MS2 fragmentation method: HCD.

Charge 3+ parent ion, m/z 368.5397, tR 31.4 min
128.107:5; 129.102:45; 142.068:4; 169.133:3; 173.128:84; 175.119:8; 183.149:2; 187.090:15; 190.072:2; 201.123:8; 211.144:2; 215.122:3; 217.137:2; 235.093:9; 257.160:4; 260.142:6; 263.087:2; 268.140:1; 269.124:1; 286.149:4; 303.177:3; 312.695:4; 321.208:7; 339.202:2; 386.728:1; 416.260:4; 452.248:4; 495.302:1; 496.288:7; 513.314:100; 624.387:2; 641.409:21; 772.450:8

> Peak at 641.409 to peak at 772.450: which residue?
The gap amounts to 131.041; the matching residue is methionine (M) at residue mass 131.040.

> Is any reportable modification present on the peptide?
No, none to report.

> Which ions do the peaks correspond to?
  175.119 y(1)
  303.177 y(2)
  416.260 y(3)
  513.314 y(4)
  257.160 y(4)^2+
  641.409 y(5)
  321.208 y(5)^2+
  772.450 y(6)
  386.728 y(6)^2+
  452.248 y(7)^2+
  201.123 b(2)
  286.149 y(2)-NH3
  495.302 y(4)-H2O
  496.288 y(4)-NH3
  624.387 y(5)-NH3
  312.695 y(5)-NH3^2+
  173.128 a(2)
  183.149 int PI-CO
  211.144 int PI
  235.093 int MM-CO
  260.142 int MK
  263.087 int MM
  339.202 int PIQ

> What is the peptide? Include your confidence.
* SLMMKPIQR | very strong

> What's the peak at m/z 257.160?
For m/z 257.160, the assignment is y(4)^2+: the last 4 residues (PIQR), charge 2+.

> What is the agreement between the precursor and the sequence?
By calculation the m/z is 368.5403, which means an error of -1.7 ppm.